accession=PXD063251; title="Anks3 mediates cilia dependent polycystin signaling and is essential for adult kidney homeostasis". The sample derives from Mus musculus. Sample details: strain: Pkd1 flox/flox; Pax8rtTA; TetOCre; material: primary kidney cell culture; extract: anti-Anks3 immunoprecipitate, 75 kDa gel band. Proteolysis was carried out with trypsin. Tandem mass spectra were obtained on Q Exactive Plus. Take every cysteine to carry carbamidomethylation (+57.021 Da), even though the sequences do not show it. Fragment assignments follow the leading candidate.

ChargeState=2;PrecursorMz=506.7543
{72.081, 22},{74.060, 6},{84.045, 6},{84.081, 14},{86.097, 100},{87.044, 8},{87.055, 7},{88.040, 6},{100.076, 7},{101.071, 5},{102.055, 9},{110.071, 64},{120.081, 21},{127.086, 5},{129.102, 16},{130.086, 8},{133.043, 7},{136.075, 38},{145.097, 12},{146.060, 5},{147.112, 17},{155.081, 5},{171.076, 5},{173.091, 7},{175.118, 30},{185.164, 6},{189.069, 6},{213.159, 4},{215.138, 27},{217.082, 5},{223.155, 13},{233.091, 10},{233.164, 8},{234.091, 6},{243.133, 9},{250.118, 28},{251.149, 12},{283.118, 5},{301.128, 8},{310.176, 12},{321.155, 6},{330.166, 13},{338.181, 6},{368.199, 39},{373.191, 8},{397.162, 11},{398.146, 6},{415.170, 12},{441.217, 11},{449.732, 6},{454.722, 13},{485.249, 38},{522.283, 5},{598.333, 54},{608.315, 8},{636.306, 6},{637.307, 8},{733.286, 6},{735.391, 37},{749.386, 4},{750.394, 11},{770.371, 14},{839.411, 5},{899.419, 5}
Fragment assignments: y1 +K 147.11; y2 +Y 310.18; y3 +M 441.22; y6 +SEL 770.37; y7 +E 899.42; b2 +LE 243.13; b3 +S 330.17; y1-H2O 129.10; y1-NH3 130.09; a2 215.14; immonium E-H2O 84.05; immonium K-NH3 84.08; immonium L/I 86.10; immonium E 102.06; immonium Y 136.08
Proposed sequence: LESELMYK
Estimated probability: 0.90
Mods: none; Formula: C45H73N9O15S; Calculated mass: 1011.4947 Da; Mass error: -0.6 ppm; Bond coverage: 6 of 7; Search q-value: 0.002; From protein: MICAL-like protein 2 (Micall2, Q3TN34)
Probable co-eluting peptide: NYHIFYR [z=2] - y1 175.12; y2 338.18; b3 415.17; y3 485.25; y4 598.33; y5 735.39